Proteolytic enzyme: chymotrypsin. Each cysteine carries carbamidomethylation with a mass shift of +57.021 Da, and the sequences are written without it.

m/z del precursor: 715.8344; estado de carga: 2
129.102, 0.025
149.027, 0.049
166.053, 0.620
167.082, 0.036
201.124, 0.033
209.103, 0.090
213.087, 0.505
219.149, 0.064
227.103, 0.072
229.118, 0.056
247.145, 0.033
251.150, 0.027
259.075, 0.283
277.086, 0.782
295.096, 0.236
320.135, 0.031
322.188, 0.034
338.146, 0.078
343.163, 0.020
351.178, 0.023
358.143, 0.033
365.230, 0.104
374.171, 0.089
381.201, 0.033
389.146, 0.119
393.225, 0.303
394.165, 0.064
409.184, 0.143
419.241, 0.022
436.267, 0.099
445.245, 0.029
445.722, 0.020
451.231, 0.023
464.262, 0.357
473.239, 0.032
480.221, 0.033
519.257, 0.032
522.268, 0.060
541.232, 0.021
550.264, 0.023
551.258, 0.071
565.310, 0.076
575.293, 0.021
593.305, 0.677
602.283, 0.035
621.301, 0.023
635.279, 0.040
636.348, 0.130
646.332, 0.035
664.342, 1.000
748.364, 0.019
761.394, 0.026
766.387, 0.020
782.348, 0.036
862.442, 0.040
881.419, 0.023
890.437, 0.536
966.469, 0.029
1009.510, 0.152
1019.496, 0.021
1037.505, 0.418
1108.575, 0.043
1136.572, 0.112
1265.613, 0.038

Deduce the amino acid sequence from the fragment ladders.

Neutral mass 1429.654 Da (precursor m/z 715.8344, 2+).

The y series goes from the C-terminus, and its starting value is water plus a proton (19.018):
y1 166.053: +147.035 = M(+15.99)
y2 295.096: +129.043 = E
y3 394.165: +99.069 = V
y4 541.232: +147.067 = F
Gap from the last y ion to MH+: 889.43 = unidentified residues

b series, N-terminal residue first, counted from a proton (1.007):
b ion 393.225: +392.218 = unidentified residues
b ion 464.262: +71.037 = A
b ion 593.305: +129.043 = E
b ion 664.342: +71.037 = A
b ion 761.394: +97.052 = P
b ion 890.437: +129.043 = E
b ion 1037.505: +147.068 = F
b ion 1136.572: +99.067 = V
b ion 1265.613: +129.041 = E
Remainder from the last b ion to MH+ minus water: 147.04 = M(+15.99)

Partial sequence: (392.218 Da)AEAPEFVEM[+15.9949].

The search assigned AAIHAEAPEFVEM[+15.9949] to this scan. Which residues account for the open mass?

392.218: AAIH, 392.217 by calculation
The peptide's calculated mass is 1429.655 Da.

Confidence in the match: confident, 99%
Peak identities:
166.053: y1
295.096: y2
394.165: y3
541.232: y4
393.225: b4
464.262: b5
593.305: b6
664.342: b7
761.394: b8
381.201: b8^2+
890.437: b9
445.722: b9^2+
1037.505: b10
519.257: b10^2+
1136.572: b11
1265.613: b12
277.086: y2-18
575.293: b6-18
646.332: b7-18
1019.496: b10-18
365.230: a4
436.267: a5
565.310: a6
636.348: a7
862.442: a9
1009.510: a10
1108.575: a11
201.124: int. VE-28
209.103: int. HA
219.149: int. FV-28
227.103: int. PE
229.118: int. VE
247.145: int. FV
251.150: int. IH
320.135: int. HAE-18
322.188: int. AIH
338.146: int. HAE
374.171: int. PEF
409.184: int. HAEA
451.231: int. IHAE
473.239: int. PEFV
602.283: int. PEFVE